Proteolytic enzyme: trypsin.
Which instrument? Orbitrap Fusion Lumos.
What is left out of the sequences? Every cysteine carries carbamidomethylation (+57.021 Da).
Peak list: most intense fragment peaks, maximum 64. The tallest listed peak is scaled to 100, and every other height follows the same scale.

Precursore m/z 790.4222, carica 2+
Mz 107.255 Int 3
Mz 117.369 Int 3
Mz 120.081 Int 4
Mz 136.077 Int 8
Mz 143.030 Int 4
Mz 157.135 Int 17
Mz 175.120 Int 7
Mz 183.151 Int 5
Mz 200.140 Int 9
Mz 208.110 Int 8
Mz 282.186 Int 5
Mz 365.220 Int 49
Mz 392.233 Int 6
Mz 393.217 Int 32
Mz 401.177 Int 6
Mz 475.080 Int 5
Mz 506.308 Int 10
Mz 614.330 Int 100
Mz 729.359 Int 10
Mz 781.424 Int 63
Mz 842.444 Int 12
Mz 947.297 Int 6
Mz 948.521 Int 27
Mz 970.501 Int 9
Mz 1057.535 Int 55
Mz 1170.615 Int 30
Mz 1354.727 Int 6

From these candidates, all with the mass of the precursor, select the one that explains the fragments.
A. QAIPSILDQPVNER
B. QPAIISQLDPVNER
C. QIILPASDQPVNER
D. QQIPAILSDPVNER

Candidate B. Ion types: b and y; matched: 4 for A, 8 for B, 2 for C and 3 for D.

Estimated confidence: 0.99
Assignments: 175.120 [y1], 614.330 [y5], 729.359 [y6], 842.444 [y7], 970.501 [y8], 1057.535 [y9], 1170.615 [y10], 1354.727 [y12], 401.177 [y3-NH3], 208.110 [b2-H2O], 392.233 [b4-H2O], 393.217 [b4-NH3], 948.521 [b9-H2O], 781.424 [p-H2O^2]